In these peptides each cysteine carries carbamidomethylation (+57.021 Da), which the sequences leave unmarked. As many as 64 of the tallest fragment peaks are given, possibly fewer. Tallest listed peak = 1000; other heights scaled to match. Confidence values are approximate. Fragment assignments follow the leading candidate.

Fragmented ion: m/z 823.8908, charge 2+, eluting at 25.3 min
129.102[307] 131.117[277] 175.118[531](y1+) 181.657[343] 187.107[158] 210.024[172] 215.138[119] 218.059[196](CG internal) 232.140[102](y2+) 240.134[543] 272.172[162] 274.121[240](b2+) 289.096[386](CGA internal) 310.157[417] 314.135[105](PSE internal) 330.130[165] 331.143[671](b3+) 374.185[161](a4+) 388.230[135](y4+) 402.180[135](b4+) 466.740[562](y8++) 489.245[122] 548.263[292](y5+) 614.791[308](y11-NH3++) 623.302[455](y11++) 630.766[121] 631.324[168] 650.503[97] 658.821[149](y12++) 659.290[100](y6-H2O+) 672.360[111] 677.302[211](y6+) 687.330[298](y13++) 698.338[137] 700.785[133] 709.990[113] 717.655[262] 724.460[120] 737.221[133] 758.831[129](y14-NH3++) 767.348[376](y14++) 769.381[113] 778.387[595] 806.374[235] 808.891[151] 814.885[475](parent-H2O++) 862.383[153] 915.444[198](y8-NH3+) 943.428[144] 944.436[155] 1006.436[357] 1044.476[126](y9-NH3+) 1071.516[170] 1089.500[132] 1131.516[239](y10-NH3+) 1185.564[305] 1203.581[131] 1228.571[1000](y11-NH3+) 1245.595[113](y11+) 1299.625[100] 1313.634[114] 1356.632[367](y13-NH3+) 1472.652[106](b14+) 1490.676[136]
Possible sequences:
* LCGAPSEVRECGVGR	0.99
Modified residues: only the fixed ones | Formula: C65H111N23O23S2 | Explained intensity: 53% | From protein: 182 kDa tankyrase-1-binding protein (Tnks1bp1, P58871) | Location: 1345-1359 | Protein's organism: Mus musculus | Observed mass: 1645.767 Da

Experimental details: Source organism: Mus musculus. Sample details: material: keratinocytes; genotype: Cre-inducible TurboID-MAP3K1 transgenic. Digestion enzyme: trypsin. Precursors were fragmented using HCD; instrument: Orbitrap Eclipse.